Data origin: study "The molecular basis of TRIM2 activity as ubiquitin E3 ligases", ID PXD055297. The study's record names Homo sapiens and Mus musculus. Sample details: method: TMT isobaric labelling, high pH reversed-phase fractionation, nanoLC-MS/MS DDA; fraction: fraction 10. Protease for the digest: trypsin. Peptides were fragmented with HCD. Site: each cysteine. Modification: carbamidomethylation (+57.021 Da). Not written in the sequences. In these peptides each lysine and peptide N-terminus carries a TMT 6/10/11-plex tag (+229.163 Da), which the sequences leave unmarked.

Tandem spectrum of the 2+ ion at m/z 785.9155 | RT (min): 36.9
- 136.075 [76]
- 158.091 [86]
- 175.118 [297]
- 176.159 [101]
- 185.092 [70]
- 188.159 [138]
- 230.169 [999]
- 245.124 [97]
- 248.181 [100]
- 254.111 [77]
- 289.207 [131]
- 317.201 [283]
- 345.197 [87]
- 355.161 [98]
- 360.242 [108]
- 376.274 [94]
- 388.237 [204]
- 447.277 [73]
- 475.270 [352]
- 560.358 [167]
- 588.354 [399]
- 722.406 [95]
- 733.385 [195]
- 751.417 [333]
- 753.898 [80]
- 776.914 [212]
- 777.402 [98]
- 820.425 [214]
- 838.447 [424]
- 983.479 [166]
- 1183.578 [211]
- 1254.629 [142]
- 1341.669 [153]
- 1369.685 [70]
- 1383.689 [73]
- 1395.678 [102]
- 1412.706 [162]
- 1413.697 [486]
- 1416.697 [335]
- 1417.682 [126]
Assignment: SASLYSPSSTVSR
ID confidence: 0.99
Runners-up: nothing close
Modified residues: only the fixed ones
Molecular formula: C64[13C]4H112N17[15N]O24
Monoisotopic mass: 1569.8201 Da
Precursor mass error: -2.3 ppm
Intensity explained: 64%
Backbone bonds with an ion: 7 of 12
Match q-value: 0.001
Protein match: E3 ubiquitin-protein ligase Topors (Topors, Q80Z37)
Taxon: Mus musculus
Precursor neutral mass: 1569.816 Da
Stretches of unproven order: P7-S12
Fragment annotation:
ion	m/z
imm(Y)	136.075
y_1-NH3	158.091
y_1	175.118
int SP	185.092
cleaved tag	230.169
y_2-NH3	245.124
a_1	289.207
b_1	317.201
a_2	360.242
b_2	388.237
a_3	447.277
b_3	475.270
a_4	560.358
b_4	588.354
y_7	733.385
b_5	751.417
prec-H2O++	776.914
prec-NH3++	777.402
b_6	838.447
y_9	983.479
y_12	1254.629